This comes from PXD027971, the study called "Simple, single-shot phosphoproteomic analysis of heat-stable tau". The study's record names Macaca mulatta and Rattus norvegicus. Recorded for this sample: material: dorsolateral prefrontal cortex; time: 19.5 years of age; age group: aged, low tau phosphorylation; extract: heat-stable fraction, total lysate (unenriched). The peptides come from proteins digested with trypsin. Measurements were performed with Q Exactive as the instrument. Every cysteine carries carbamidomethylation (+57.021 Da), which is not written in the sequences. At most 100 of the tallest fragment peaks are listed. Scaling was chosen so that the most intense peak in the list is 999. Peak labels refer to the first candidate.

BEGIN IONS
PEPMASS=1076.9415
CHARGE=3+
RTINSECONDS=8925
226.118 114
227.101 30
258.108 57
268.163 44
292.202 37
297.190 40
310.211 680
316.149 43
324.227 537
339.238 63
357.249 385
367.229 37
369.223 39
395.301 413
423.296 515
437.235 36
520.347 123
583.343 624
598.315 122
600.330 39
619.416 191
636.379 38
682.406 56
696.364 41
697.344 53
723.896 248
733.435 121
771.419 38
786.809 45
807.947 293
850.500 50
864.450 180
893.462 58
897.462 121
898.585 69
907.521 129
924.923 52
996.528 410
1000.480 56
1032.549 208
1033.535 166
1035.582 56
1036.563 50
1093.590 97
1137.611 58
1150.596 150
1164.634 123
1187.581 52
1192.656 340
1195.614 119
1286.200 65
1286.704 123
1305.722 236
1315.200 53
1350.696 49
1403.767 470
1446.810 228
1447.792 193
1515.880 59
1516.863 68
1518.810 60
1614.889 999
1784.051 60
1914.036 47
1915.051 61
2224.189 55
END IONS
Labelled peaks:
m/z 357.249: y3 +PLK
m/z 583.343: y5 +PE
m/z 682.406: y6 +V
m/z 850.500: y8 +PA
m/z 907.521: y9 +G
m/z 1035.582: y10 +Q
m/z 1150.596: y11 +D
m/z 1446.810: y14 +PAK
m/z 723.896: y14++
m/z 1614.889: y16 +PA
m/z 807.947: y16++
m/z 1914.036: y19 +SLV
m/z 1305.722: y25++
m/z 1403.767: y27++ +PV
m/z 1516.863: y29++ +II
m/z 310.211: b3 +VPI
m/z 423.296: b4 +I
m/z 520.347: b5 +P
m/z 619.416: b6 +V
m/z 1515.880: b14
m/z 339.238: y3-H2O
m/z 292.202: b3-H2O
m/z 395.301: a4
m/z 226.118: int GPA
m/z 227.101: int PE
m/z 268.163: int VPA
m/z 297.190: int PAK
m/z 316.149: int DSL
m/z 324.227: int PII
m/z 437.235: int PEPL
m/z 1915.051: y19 iso1
Potential peptides:
#1 VPIIPVPLKDQDSLVPAPAKDQGPAVPEPLK: 0.99
Molecular formula: C149H246N36O43; Error: -4.4 ppm; Explained intensity: 67%; Bond coverage: 16 of 30; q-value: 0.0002; Precursor neutral mass: 3227.803 Da; Stretches of unproven order: V1-P2, P7-D12, S13-L14, P16-A17, P18-K20, P24-A25, P27-E28, P29-K31